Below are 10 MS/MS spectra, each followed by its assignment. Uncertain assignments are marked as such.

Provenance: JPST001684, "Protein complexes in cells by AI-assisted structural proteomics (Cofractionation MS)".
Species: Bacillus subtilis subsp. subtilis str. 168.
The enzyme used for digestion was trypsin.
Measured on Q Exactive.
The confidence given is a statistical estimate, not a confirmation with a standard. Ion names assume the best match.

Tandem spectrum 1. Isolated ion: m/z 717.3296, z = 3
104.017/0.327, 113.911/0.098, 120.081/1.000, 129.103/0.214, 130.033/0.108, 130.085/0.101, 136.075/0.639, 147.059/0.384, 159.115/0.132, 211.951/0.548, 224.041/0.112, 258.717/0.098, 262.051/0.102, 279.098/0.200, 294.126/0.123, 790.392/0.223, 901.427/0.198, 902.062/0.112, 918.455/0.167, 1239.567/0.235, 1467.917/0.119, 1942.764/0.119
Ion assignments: none made
Peptide call: not identified

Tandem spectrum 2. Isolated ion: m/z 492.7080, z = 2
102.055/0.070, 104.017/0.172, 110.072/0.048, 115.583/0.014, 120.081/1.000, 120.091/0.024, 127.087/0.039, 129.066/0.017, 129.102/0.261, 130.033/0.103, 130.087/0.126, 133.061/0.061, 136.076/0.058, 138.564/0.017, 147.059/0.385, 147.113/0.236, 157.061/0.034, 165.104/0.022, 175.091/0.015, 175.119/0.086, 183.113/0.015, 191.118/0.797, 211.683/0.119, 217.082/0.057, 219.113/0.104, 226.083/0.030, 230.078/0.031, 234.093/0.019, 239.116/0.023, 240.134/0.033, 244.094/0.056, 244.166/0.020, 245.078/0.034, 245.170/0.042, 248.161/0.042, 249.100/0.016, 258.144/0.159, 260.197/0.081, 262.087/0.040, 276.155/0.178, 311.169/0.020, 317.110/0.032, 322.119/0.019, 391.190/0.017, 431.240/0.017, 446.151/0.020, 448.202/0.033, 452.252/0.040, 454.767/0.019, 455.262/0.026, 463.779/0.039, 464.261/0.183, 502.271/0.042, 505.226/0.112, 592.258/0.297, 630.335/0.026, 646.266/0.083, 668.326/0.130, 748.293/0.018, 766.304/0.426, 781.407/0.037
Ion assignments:
ion	m/z
y1 +K	147.113
y2 +Q[+0.9840]	276.155
y4 +GD	448.202
y5 +G	505.226
y6 +S	592.258
y7 +C[+71.0371]	766.304
b2 +AF	219.113
y1-H2O	129.102
y1-NH3	130.087
y2-H2O	258.144
y7-H2O	748.293
a2	191.118
internal-DQ[+0.9840]-CO	217.082
internal-GGD	230.078
internal-C[+71.0371]S-CO	234.093
internal-DQ[+0.9840]	245.078
internal-C[+71.0371]S	262.087
internal-SGGD	317.110
F immonium	120.081
Peptide call: AFC[+71.0371]SGGDQ[+0.9840]K 90%

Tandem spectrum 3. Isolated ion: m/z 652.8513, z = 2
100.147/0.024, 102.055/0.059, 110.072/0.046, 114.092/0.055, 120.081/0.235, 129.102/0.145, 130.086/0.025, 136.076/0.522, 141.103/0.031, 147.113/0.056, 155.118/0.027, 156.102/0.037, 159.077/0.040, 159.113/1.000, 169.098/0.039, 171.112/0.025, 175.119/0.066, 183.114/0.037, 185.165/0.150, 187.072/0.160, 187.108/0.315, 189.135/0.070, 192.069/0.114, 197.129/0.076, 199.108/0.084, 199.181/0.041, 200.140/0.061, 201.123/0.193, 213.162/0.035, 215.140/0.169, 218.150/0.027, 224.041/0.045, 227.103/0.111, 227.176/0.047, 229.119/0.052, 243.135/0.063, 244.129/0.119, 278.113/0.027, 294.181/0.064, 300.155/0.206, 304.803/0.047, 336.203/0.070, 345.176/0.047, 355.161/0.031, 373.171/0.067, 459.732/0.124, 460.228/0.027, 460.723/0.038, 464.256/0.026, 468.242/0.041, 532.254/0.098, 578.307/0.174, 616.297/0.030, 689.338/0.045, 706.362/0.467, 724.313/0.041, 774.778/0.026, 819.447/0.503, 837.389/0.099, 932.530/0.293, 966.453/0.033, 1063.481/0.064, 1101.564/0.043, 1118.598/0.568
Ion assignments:
ion	m/z
y1 +R[+14.0157]	189.135
y2 +F	336.203
y3 +Q	464.256
y4 +N	578.307
y5 +Q	706.362
y6 +L	819.447
y7 +L	932.530
y9 +GE	1118.598
b2 +SV	187.108
b3 +G	244.129
b4 +E	373.171
y5-NH3	689.338
y5-NH3^2	345.176
y9-NH3	1101.564
b2-H2O	169.098
b4-H2O	355.161
b5-H2O	468.242
a2	159.113
internal-GE-CO	159.077
internal-GE	187.072
internal-LL-CO	199.181
internal-EL-CO	215.140
internal-LL	227.176
internal-EL	243.135
internal-GEL	300.155
E immonium	102.055
F immonium	120.081
Peptide call: SVGELLQNQFR[+14.0157] 90%
Molecular formula: C57H93N17O18 | Precursor mass error: -0.3 ppm | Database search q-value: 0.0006

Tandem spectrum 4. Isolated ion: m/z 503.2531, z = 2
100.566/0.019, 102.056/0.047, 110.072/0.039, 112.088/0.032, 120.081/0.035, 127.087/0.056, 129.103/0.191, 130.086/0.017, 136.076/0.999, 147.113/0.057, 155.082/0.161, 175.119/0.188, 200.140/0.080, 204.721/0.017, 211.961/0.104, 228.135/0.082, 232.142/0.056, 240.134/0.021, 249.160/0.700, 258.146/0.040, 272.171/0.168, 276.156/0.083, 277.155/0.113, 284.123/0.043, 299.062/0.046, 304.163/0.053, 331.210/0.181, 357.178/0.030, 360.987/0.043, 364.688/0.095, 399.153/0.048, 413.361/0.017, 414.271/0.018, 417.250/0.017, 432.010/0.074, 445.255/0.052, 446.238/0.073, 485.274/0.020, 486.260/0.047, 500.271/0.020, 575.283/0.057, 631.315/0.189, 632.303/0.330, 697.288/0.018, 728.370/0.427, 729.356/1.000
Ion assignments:
ion	m/z
y1 +R	175.119
y2 +G	232.142
y3 +V	331.210
y4 +N[+0.9840]	446.238
y5 +E	575.283
y6 +G	632.303
y7 +P	729.356
b2 +IY	277.155
a2	249.160
internal-PG-CO	127.087
internal-PG	155.082
internal-PGE	284.123
internal-PGEN[+0.9840]	399.153
E immonium	102.056
R-NH3 immonium	112.088
Y immonium	136.076
Peptide call: IYPGEN[+0.9840]VGR 98%
Molecular formula: C44H68N12O15 | Precursor mass error: -1.1 ppm | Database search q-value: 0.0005

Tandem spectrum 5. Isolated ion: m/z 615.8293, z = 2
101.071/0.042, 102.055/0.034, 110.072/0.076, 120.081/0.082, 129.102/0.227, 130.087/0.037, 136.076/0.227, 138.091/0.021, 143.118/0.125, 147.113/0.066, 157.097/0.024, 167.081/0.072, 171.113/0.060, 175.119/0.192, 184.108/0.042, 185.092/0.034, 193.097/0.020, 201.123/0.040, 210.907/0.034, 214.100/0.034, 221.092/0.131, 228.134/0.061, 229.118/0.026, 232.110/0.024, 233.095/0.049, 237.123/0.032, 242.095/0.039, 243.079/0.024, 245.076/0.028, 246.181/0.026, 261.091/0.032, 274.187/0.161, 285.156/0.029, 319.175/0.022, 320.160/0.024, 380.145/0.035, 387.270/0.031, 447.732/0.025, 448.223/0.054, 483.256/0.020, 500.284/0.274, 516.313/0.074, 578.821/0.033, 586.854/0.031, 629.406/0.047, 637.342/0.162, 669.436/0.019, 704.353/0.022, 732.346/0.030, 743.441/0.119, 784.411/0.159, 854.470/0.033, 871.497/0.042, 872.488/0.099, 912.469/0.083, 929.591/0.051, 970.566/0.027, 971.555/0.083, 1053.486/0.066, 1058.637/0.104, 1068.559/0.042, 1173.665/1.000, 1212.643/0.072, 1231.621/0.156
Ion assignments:
ion	m/z
y1 +R	175.119
y3 +VI	387.270
y4 +E	516.313
y5 +I	629.406
y6 +N	743.441
y7 +Q[+0.9840]	872.488
y8 +V	971.555
y7-H2O	854.470
b2-H2O	242.095
b2-NH3	243.079
a1	101.071
a2	232.110
E immonium	102.055
Peptide call: QMVQ[+0.9840]NIEVIR 50% / Q[+0.9840]MVQNIEVIR 45%
Too few site-determining ions to place the modification firmly.

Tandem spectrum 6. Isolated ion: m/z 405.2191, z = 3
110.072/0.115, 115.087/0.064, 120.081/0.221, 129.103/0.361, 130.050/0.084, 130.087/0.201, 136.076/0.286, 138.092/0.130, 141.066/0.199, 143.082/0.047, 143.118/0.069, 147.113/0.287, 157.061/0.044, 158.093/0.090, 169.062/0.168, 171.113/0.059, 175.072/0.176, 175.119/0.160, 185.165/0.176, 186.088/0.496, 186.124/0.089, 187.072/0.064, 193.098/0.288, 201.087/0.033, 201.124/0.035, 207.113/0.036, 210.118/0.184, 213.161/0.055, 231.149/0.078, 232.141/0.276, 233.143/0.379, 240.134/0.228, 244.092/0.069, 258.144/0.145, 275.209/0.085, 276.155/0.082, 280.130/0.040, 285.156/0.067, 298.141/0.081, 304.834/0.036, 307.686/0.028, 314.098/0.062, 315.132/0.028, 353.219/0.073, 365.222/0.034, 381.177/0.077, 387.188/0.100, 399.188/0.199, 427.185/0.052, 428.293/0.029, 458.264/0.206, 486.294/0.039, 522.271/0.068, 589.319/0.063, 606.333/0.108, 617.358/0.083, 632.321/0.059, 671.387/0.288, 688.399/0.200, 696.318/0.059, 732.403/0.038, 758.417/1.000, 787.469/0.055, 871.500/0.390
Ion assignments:
ion	m/z
y1 +K	147.113
y2 +K	275.209
y5 +DQV	617.358
y6 +A	688.399
y7 +V	787.469
b3 +TN[-17.0265]D	314.098
b4 +L	427.185
y1-H2O	129.103
y1-NH3	130.087
a4	399.188
Peptide call: TN[-17.0265]DLVADQVKK 40% / something unlisted 60%

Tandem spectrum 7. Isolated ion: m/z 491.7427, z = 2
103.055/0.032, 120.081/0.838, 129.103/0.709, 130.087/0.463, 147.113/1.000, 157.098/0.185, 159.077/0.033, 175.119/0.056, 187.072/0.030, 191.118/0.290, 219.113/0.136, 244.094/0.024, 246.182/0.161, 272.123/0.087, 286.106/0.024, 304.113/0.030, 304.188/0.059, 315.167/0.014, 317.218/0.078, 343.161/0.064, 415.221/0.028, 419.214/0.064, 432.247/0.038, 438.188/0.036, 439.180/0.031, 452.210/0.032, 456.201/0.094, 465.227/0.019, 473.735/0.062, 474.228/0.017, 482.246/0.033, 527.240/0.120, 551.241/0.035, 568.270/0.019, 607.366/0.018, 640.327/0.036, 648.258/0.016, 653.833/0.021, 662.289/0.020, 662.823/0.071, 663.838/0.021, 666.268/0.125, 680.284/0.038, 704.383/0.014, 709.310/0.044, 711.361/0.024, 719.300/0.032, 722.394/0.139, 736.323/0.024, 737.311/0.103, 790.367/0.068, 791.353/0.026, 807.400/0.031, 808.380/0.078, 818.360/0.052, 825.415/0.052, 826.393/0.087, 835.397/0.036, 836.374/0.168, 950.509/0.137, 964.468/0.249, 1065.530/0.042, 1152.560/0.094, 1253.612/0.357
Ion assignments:
ion	m/z
y1 +K	147.113
y2 +V	246.182
y3 +A	317.218
y4 +D[+23.9581]	456.201
y5 +A	527.240
y6 +L	640.327
y7 +A	711.361
y8 +D	826.393
b2 +GV	157.098
b3 +D	272.123
b4 +A	343.161
b7 +LAD[+23.9581]	666.268
b8 +A	737.311
b9 +V	836.374
y1-NH3	130.087
y4-H2O	438.188
y4-NH3	439.180
y8-H2O	808.380
b7-H2O	648.258
b8-H2O	719.300
b9-H2O	818.360
a2	129.103
a4	315.167
a8	709.310
internal-DA-CO	159.077
internal-DA	187.072
Peptide call: GVDALADAVK plus an aluminium ion in place of three protons (+23.958 Da), site not determined 90%

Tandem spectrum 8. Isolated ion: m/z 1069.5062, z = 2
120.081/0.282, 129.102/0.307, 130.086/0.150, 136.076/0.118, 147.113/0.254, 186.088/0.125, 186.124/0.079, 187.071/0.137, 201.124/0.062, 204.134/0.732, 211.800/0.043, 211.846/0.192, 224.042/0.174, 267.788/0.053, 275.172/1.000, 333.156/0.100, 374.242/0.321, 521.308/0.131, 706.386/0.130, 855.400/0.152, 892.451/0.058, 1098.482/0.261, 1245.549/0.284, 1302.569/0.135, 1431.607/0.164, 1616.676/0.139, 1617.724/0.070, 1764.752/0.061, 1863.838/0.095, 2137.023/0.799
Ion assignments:
ion	m/z
y1 +K	147.113
y2 +G	204.134
y3 +A	275.172
y4 +V	374.242
y5 +F	521.308
y7 +GQ	706.386
y9 +GE	892.451
b2 +IS	201.124
b7	855.400
b9 +NE	1098.482
b10 +F	1245.549
b11 +G	1302.569
b12 +E	1431.607
b14 +GQ	1616.676
y1-H2O	129.102
y1-NH3	130.086
y2-H2O	186.124
internal-GQ	186.088
internal-GE	187.071
internal-GQF	333.156
F immonium	120.081
Y immonium	136.076
Peptide call: ISYYRGDNEFGEGQFVAGK via the M+1 peak 99%
Molecular formula: C96H137N25O31 | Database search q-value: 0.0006

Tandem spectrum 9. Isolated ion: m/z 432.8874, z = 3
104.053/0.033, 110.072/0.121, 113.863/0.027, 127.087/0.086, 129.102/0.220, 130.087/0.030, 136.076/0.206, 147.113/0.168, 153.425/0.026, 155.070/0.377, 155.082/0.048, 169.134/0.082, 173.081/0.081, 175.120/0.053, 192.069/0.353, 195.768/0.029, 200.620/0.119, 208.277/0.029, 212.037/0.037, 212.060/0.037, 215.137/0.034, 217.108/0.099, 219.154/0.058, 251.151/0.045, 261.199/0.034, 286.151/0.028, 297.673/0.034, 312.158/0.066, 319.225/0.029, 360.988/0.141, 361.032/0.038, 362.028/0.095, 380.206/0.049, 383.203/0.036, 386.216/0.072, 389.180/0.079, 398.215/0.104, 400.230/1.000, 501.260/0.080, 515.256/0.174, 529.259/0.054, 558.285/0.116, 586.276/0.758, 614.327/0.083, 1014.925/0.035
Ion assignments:
ion	m/z
y3 +PNR[+14.0157]	400.230
y3^2	200.620
y4 +D	515.256
y5 +V	614.327
b4	398.215
b5 +M	529.259
b6 +G	586.276
y2-NH3	286.151
y3-NH3	383.203
b4-H2O	380.206
a5	501.260
a6	558.285
internal-PG-CO	127.087
internal-PG	155.082
internal-PVD	312.158
M immonium	104.053
Peptide call: RPGSMGPVDPNR[+14.0157] 65% / something unlisted 35%

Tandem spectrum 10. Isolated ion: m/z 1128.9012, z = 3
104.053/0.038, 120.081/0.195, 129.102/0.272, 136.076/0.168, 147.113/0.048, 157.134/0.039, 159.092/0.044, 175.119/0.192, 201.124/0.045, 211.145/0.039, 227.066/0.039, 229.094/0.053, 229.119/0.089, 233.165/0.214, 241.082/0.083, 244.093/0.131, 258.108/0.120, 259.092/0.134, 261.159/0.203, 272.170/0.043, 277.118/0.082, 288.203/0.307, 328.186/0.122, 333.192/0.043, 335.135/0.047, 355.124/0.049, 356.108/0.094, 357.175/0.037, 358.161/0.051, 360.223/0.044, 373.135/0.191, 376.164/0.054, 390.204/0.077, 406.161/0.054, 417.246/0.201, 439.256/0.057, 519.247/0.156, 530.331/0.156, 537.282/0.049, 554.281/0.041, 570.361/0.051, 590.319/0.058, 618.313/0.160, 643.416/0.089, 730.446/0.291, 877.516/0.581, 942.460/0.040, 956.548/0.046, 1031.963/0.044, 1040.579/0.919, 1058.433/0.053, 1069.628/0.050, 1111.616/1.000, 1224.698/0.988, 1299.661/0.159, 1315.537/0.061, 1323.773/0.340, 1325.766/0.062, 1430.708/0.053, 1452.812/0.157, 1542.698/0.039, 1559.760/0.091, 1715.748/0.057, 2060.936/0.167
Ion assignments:
ion	m/z
y1 +R	175.119
y2 +L	288.203
y3 +E	417.246
y4 +L	530.331
y5 +L	643.416
y6 +S	730.446
y7 +F	877.516
y7^2	439.256
y8 +Y	1040.579
y9 +A	1111.616
y10 +L	1224.698
y11 +V	1323.773
y12 +E	1452.812
b2 +LF	261.159
b3 +E	390.204
b4 +E	519.247
b5 +V	618.313
b8 +KPL	956.548
b9 +L	1069.628
b12 +DDM	1430.708
b13 +E	1559.760
b17	2060.936
a2	233.165
a5	590.319
internal-SL	201.124
internal-PL	211.145
internal-EV	229.119
internal-EE-H2O	241.082
internal-DQ	244.093
internal-QE	258.108
internal-EE	259.092
internal-FE	277.118
internal-EDQ-H2O	355.124
internal-QEV	357.175
internal-EEV	358.161
internal-EDQ	373.135
internal-FEE	406.161
internal-PLLDD	554.281
M immonium	104.053
F immonium	120.081
Y immonium	136.076
Peptide call: LFEEVKPLLDDMEEDQEVLAYFSLLELR via the M+1 peak 98%
Molecular formula: C154H239N33O50S | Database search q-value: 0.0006